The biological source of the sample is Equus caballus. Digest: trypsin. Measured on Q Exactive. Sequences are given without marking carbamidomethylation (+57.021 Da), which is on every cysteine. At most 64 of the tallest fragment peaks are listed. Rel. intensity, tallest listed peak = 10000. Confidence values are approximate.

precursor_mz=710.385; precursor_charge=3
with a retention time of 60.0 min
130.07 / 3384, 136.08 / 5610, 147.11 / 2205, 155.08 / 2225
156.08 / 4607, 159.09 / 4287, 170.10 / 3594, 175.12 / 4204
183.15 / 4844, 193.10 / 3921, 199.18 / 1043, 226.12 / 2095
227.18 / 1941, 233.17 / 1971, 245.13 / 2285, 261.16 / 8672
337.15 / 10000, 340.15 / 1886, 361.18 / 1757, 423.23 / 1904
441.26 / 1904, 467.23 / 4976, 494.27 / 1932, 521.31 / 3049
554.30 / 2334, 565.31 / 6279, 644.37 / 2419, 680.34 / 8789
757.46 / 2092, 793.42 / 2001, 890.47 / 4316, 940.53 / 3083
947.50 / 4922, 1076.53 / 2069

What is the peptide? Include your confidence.
KLIQDVWGIEGPIDAAFTR (99%)

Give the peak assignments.
159.09  immonium W
175.12  y1
233.17  b4-H2O++
423.23  y3
494.27  y4
565.31  y5
680.34  y6
793.42  y7
890.47  y8
940.53  b8
947.50  y9
1076.53  y10

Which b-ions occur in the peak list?
b8.

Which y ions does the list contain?
y1, y3, y4, y5, y6, y7, y8, y9 and y10.

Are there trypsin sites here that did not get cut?
1 altogether: after K1.